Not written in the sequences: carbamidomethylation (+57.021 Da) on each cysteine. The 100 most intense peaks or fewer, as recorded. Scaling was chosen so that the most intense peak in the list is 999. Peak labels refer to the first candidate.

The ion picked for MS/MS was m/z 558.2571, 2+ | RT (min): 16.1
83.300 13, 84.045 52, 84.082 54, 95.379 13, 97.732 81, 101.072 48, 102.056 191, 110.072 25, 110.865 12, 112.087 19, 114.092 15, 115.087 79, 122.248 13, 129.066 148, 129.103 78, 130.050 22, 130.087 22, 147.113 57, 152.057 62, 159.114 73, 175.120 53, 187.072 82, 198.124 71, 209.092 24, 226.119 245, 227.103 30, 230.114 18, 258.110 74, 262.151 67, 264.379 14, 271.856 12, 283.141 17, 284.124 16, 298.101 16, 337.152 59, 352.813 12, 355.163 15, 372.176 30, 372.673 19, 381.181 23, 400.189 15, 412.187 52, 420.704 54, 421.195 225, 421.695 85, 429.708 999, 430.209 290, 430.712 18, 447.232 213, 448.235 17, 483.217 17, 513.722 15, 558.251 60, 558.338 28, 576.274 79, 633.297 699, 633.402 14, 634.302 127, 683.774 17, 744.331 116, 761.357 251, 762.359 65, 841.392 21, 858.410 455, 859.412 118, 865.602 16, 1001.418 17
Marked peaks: {"175.120": "y1", "262.151": "y2", "447.232": "y4", "576.274": "y5", "633.297": "y6", "761.357": "y7", "381.181": "y7(2+)", "858.410": "y8", "429.708": "y8(2+)", "129.066": "b2", "258.110": "b3", "355.163": "b4", "483.217": "b5", "744.331": "y7-17", "372.176": "y7-18(2+)", "372.673": "y7-17(2+)", "420.704": "y8-18(2+)", "421.195": "y8-17(2+)", "337.152": "b4-18", "101.072": "a2", "230.114": "a3", "187.072": "int GE", "198.124": "int PQ-28", "209.092": "int EP-18", "226.119": "int PQ", "227.103": "int EP", "283.141": "int PQG", "284.124": "int GEP", "412.187": "int GEPQ", "84.045": "Imm-E-18", "102.056": "Imm-E", "112.087": "Imm-R-17", "421.695": "y8-17(2+) M+1", "430.209": "y8(2+) M+1", "430.712": "y8(2+) M+2", "448.235": "y4 M+1", "634.302": "y6 M+1", "762.359": "y7 M+1", "859.412": "y8 M+1"}
Leading candidate: AGEPQGEGQSR, 0.99
Calculated mass: 1114.5003 Da; Explained intensity: 86%; Bond coverage: 8 of 10; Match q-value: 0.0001; From protein: Proline-rich transmembrane protein 3 (Prrt3, Q6PE13); Species: Mus musculus; Neutral mass: 1114.500 Da; Stretches of unproven order: A1-G2, G8-Q9

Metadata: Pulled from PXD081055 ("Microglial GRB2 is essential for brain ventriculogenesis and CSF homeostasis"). Organism: Mus musculus. Sample details: material: whole brain; genotype: wild type (Grb2 fl/fl control). Digestion enzyme: trypsin. The spectra come from Q Exactive Plus, and fragmentation was by HCD.